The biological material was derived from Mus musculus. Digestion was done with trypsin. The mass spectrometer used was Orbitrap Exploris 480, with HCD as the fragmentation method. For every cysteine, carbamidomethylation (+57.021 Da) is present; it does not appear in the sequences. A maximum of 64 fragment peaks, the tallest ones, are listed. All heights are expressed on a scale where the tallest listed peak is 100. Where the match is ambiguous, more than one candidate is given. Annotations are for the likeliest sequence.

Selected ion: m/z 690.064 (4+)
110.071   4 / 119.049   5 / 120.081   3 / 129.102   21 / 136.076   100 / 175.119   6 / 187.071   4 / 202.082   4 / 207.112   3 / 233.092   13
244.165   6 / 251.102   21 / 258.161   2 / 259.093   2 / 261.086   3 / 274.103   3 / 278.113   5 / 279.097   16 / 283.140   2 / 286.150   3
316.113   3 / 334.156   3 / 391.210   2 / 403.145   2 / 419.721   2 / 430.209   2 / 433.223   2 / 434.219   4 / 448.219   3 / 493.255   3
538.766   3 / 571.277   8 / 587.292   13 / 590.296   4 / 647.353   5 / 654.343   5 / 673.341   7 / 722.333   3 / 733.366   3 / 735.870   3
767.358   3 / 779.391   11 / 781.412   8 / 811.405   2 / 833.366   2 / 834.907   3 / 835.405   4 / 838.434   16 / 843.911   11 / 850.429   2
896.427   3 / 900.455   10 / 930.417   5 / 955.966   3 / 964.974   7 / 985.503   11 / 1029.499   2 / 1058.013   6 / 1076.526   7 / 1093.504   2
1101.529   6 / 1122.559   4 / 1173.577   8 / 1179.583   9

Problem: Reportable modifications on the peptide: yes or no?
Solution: Modifications to report: none.

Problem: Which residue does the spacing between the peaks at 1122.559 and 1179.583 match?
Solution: The spacing of 57.024 matches glycine (G), whose residue mass is 57.021.

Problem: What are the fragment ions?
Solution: y1 +R (175.119), y3 +CV (434.219), y4 +H (571.277), y6 +PI (781.412), y6²⁺ (391.210), y7 +G (838.434), y7²⁺ (419.721), y8 +F (985.503), y8²⁺ (493.255), y9 +H (1122.559), y10 +G (1179.583), y10²⁺ (590.296), y11²⁺ +K (654.343), y12²⁺ +Y (735.870), y13²⁺ +S (779.391), y14²⁺ +E (843.911), y15²⁺ +L (900.455), y16²⁺ +E (964.974), y17²⁺ +E (1029.499), y18²⁺ +G (1058.013), y19²⁺ +S (1101.529), b2 +YD (279.097), y14-H2O²⁺ (834.907), y14-NH3²⁺ (835.405), y16-H2O²⁺ (955.966), b2-H2O (261.086), a2 (251.102), internal GE (187.071), internal NS (202.082), internal EE (259.093), internal SGE (274.103), internal YN (278.113), internal GEE (316.113), internal SGEE (403.145), H immonium (110.071), F immonium (120.081), Y immonium (136.076)

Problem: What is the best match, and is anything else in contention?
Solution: YDYNSGEELESYKGHFGPIHCVR
Confidence in the match: 0.99

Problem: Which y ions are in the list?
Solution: y1, y3, y4, y6, y7, y8, y9, y10, y11, y12, y13, y14, y15, y16, y17, y18 and y19.

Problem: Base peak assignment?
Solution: The peak at m/z 136.076 belongs to Y immonium, i.e. the immonium ion of tyrosine.

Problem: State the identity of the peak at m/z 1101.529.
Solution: The peak at m/z 1101.529 is the ion y19²⁺, which here means the last 19 residues (SGEELESYKGHFGPIHCVR), charge 2+.

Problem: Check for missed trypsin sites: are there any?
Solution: Missed cleavage count: 1; located after K13.